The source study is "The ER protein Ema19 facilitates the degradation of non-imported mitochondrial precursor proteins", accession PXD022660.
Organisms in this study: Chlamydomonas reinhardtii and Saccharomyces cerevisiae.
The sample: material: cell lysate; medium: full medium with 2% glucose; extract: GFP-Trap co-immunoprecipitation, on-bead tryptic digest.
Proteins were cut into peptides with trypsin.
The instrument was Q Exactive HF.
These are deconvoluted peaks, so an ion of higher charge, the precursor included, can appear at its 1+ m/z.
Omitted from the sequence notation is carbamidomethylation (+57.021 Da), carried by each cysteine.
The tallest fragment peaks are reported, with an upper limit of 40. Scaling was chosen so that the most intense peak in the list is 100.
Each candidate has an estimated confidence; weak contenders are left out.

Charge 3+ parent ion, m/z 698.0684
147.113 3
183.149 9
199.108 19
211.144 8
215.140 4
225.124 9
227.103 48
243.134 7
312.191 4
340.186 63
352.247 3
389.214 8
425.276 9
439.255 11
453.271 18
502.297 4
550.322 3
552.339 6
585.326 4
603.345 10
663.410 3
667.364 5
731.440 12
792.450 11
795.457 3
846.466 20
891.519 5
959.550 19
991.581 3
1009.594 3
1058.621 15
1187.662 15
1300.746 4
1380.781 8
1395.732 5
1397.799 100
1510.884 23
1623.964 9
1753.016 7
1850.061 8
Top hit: [Acetyl]-SLPEILPLEVIDKTINQK
Certainty: 99%
Could also be: none
Molecular formula: C95H162N22O30
Calculated monoisotopic mass: 2091.1827 Da
Precursor mass error: +0.3 ppm
Explained intensity: 93%
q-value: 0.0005
Source protein: LSM complex subunit LSM5 (LSM5, P40089)
Organism: Saccharomyces cerevisiae
Neutral mass: 2091.183 Da
Ions assigned: 147.113 (y(1)), 183.149 (internal-LP-CO), 199.108 (internal-PE-CO), 211.144 (internal-LP), 215.140 (a(2)), 225.124 (b(2)-H2O), 227.103 (internal-PE), 243.134 (b(2)), 312.191 (a(3)), 340.186 (b(3)), 389.214 (y(3)), 439.255 (internal-PLEV), 453.271 (internal-LPEI), 502.297 (y(4)), 550.322 (internal-PEILP), 552.339 (internal-PLEVI), 603.345 (y(5)), 663.410 (internal-PEILPL), 667.364 (internal-PLEVID), 731.440 (y(6)), 792.450 (b(7)), 846.466 (y(7)), 959.550 (y(8)), 1058.621 (y(9)), 1187.662 (y(10)), 1300.746 (y(11)), 1380.781 (y(12)-NH3), 1397.799 (y(12)), 1510.884 (y(13)), 1623.964 (y(14)), 1753.016 (y(15)), 1850.061 (y(16))